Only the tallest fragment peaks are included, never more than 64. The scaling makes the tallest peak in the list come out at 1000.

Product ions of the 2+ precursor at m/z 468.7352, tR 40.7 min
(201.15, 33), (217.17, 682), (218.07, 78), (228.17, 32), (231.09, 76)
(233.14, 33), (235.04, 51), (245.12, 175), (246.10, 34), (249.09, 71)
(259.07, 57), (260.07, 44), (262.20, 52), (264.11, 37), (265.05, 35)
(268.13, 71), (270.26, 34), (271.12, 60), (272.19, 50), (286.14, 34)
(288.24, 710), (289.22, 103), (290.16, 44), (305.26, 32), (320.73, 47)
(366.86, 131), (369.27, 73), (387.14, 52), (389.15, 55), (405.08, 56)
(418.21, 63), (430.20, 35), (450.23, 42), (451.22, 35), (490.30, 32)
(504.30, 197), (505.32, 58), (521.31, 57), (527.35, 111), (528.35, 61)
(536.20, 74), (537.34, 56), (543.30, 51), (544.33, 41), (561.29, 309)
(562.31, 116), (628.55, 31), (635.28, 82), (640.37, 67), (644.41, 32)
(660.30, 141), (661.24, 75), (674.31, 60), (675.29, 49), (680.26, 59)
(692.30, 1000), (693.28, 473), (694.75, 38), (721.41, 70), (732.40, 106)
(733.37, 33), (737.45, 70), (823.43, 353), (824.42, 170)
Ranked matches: {"IMMGTDIR": 0.99}
Chemical formula: C38H69N11O12S2
Monoisotopic mass: 935.4569 Da
Cleavages seen: 5 of 7
Protein match: Protein PLASTID TRANSCRIPTIONALLY ACTIVE 12, chloroplastic (PTAC12, F4IHY7)
Neutral mass: 935.456 Da
Order not fixed by the main ion series: T5-D6, I7-R8
Fragment ions: 217.17 a2; 245.12 b2; 288.24 y2; 504.30 y4; 505.32 y4 isotope; 543.30 y5-H2O; 561.29 y5; 562.31 y5 isotope; 674.31 y6-H2O; 692.30 y6; 693.28 y6 isotope; 823.43 y7; 824.42 y7 isotope

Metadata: In terms of species, the sample is from Arabidopsis thaliana. Recorded for this sample: genotype: DCS6 overexpression (YFP tag); treatment: immunoprecipitation bait DCS6 (YFP tag). Digestion was done with trypsin. The spectra come from Orbitrap Fusion, and fragmentation was by HCD. Expect fragment mass errors of up to 0.5 m/z.